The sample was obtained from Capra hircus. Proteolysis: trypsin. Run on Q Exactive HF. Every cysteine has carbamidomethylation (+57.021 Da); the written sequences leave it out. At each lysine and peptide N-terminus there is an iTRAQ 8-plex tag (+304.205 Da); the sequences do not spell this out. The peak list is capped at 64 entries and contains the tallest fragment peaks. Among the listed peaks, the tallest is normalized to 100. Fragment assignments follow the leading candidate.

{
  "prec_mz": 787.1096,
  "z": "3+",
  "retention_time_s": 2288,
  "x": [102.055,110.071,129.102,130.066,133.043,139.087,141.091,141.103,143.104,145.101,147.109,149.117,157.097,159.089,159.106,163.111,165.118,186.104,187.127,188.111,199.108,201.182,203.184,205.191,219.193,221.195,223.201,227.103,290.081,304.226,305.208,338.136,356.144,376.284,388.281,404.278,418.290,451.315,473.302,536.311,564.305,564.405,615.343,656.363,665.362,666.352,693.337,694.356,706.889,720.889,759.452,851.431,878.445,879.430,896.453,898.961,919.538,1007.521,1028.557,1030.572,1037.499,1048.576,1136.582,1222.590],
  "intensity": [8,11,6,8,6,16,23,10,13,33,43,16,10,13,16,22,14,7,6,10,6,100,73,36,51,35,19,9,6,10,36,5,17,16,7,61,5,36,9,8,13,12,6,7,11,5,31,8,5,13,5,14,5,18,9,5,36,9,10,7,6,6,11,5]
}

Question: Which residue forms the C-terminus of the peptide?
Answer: K, lysine.

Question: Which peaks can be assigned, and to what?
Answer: 451.315 -> y1 | 564.405 -> y2 | 919.538 -> y5 | 1048.576 -> y6 | 404.278 -> b1 | 564.305 -> b2 | 879.430 -> b4 | 656.363 -> b5++ | 720.889 -> b6++ | 1030.572 -> y6-H2O | 376.284 -> a1 | 536.311 -> a2 | 665.362 -> a3 | 851.431 -> a4 | 356.144 -> int EPE | 102.055 -> immonium E | 133.043 -> immonium C(cam) | 159.089 -> immonium W | 305.208 -> cleaved tag

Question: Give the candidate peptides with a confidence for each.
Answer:
* VCEWKEPEELK [secure, 99%]

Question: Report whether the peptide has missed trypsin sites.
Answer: Yes: after K5 (1 in all).

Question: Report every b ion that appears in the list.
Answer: b1, b2, b4, b5 and b6.